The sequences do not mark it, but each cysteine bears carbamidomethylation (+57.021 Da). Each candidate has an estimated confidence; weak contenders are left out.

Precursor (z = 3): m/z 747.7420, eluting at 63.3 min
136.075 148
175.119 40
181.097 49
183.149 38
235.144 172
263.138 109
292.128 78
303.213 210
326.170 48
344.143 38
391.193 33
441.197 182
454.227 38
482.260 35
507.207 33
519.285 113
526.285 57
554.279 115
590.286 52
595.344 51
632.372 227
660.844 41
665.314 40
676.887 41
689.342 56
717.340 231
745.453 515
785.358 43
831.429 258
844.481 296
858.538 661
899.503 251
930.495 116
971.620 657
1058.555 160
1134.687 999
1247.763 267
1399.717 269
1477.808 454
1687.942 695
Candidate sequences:
* YVYQPLDDLYILLITDKR, probability 99%
Formula: C106H165N23O30 | Theoretical neutral mass: 2240.2093 Da | Precursor error: -2.3 ppm | Share of listed intensity explained: 83% | Bonds covered: 12 of 17 | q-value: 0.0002 | Protein: Coatomer subunit delta (PPAR00522_LOCUS19927, A0A6U0YUR0)
Peaks accounted for:
ion	m/z
Y immonium	136.075
y1	175.119
a2	235.144
b2	263.138
int YQ	292.128
y2	303.213
int PLD	326.170
int LDD	344.143
int PLDD	441.197
int QPLD	454.227
int DDLY	507.207
y4	519.285
int PLDDL	554.279
y5	632.372
int PLDDLY	717.340
y6	745.453
y14++	844.481
y7	858.538
y15-H2O++	899.503
y8	971.620
y9	1134.687
y10	1247.763
y12	1477.808
y14	1687.942
Likely co-fragmented peptide: DCPLQDLPMIQVLQQASER (3+, m/z 747.70): y3 391.193, y5 590.286, y7 831.429, y8 930.495, y9 1058.555

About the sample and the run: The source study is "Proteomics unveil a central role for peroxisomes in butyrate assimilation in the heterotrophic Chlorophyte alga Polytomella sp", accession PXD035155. In terms of species, the sample is from Polytomella sp. SAG 198.80. Conditions of this sample: strain: SAG 198.80; material: cells; medium: HAP medium with acetate (1 gC/L); time: exponential growth phase. Proteins were cut into peptides with trypsin. Acquired on Q Exactive HF.